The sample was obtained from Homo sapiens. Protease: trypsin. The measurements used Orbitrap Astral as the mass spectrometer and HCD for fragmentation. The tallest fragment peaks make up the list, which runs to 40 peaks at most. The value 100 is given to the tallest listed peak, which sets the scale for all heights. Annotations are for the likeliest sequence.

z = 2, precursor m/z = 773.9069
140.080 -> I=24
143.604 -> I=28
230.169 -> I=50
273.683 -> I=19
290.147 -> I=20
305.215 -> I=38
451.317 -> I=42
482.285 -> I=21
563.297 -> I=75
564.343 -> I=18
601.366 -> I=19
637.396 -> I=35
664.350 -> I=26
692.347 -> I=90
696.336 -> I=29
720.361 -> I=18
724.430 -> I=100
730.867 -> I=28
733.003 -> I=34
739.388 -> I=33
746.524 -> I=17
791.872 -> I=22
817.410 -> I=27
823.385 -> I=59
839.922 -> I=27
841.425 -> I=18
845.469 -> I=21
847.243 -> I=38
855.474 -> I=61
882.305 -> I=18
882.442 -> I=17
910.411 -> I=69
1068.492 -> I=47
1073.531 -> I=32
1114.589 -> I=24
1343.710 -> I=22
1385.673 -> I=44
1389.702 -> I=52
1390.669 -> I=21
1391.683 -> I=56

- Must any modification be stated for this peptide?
  Yes. Modification entry: a TMTpro tag on the N-terminus and a TMTpro tag on K7.

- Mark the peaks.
  305.215 -> cleaved tag; 451.317 -> y1; 563.297 -> b2; 637.396 -> y2; 664.350 -> a3; 692.347 -> b3; 724.430 -> y3; 823.385 -> b4; 855.474 -> y4; 910.411 -> b5

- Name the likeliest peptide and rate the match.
  [TMTpro]-EEEMSWK[TMTpro] (98%)

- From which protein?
  BRISC and BRCA1-A complex member 1 (BABAM1, Q9NWV8), residues 256 to 262.

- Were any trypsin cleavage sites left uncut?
  Missed cleavages: none.

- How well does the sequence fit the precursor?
  -0.1 ppm, based on a calculated m/z of 773.9070.

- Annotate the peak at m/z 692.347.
  You are looking at b3 at m/z 692.347, which corresponds to the first 3 residues (EEE), charge 1+.